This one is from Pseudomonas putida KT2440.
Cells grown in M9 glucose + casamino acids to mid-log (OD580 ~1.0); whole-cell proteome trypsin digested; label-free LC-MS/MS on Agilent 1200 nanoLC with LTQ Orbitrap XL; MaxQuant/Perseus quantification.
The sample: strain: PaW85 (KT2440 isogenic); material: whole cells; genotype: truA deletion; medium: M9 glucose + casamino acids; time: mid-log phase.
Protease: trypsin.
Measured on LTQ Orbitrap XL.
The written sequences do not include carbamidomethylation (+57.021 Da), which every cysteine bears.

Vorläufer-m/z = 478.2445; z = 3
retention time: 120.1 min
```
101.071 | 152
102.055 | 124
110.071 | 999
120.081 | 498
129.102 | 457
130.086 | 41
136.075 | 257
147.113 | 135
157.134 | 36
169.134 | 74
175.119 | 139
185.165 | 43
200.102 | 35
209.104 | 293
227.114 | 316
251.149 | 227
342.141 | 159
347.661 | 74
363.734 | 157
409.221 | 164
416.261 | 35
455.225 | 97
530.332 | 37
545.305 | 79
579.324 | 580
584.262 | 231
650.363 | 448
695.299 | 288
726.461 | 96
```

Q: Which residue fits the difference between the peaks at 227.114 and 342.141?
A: The spacing of 115.027 matches aspartate (D), whose residue mass is 115.027.

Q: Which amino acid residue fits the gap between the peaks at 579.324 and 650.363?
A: They sit 71.039 apart, and that matches alanine (A) (residue mass 71.037).

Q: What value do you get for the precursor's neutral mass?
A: Evaluating 3 × (m/z − 1.00728) gives 1431.712 Da.

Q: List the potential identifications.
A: HLSALGAAQELDHA, near certain, 99%

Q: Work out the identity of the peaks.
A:
imm Q: 101.071
imm E: 102.055
imm H: 110.071
AQ internal: 200.102
y2-H2O: 209.104
y2: 227.114
b2: 251.149
y3: 342.141
y6-H2O^2+: 347.661
b4: 409.221
y4: 455.225
b6: 579.324
y5: 584.262
b7: 650.363
y6-NH3: 695.299

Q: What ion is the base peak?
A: The peak at m/z 110.071 is the ion imm H, which here means the immonium ion of histidine.